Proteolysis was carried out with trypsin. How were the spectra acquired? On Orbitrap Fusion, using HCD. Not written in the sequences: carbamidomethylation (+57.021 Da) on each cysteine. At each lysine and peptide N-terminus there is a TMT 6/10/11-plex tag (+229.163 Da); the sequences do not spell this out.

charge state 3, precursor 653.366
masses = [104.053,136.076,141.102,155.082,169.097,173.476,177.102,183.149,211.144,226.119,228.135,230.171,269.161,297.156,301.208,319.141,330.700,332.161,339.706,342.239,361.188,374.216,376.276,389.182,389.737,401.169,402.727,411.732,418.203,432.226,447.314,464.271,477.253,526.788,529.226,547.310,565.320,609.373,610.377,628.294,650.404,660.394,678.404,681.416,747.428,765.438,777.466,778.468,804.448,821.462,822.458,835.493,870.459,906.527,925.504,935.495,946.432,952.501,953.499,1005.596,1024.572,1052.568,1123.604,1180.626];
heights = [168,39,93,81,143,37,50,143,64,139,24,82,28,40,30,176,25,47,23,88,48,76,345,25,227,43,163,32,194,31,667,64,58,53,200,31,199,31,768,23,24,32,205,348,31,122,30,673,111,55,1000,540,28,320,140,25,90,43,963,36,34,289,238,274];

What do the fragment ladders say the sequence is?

A precursor at m/z 653.366 with charge 3+ means a neutral mass of 1957.076 Da.

y ions in order from the C-terminus, measured from water plus a proton (19.018):
y1 376.276: +357.258 = K(+229.16)
y2 447.314: +71.038 = A
y3 610.377: +163.063 = Y
y4 681.416: +71.039 = A
y5 778.468: +97.052 = P
y6 835.493: +57.025 = G
y7 906.527: +71.034 = A
y8 1005.596: +99.069 = V
Step from the last y ion to MH+: 952.49 = a gap (residues unknown)

From the N-terminus, the b series, with one proton (1.007) as its origin:
b1 301.208: +300.201 = A with the terminal +229.16
b2 464.271: +163.063 = Y
b3 565.320: +101.049 = T
b4 678.404: +113.084 = L/I
b5 765.438: +87.034 = S
b6 822.458: +57.020 = G
b7 953.499: +131.041 = M
b8 1052.568: +99.069 = V
b9 1123.604: +71.036 = A
b10 1180.626: +57.022 = G

Matched peptide: AYTISGMVAGPAYAK. Calculated mass: 1957.075 Da. Note that the steps do not separate L from I.

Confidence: near certain, 99%
Assigned peaks: immonium M 104.053 | immonium Y 136.076 | int(PA-CO) 141.102 | int(GP) 155.082 | int(PA) 169.097 | int(AGP) 226.119 | int(VAG) 228.135 | tag ion 230.171 | int(AGPA) 297.156 | b1 301.208 | int(PAY) 332.161 | y1 376.276 | int(GPAY) 389.182 | y5^2 389.737 | y2 447.314 | b2 464.271 | b3-H2O 547.310 | b3 565.320 | y3 610.377 | b4-H2O 660.394 | b4 678.404 | y4 681.416 | b5-H2O 747.428 | b5 765.438 | y5 778.468 | b6-H2O 804.448 | b6 822.458 | y6 835.493 | y7 906.527 | a7 925.504 | b7-H2O 935.495 | b7 953.499 | y8 1005.596 | a8 1024.572 | b8 1052.568 | b9 1123.604 | b10 1180.626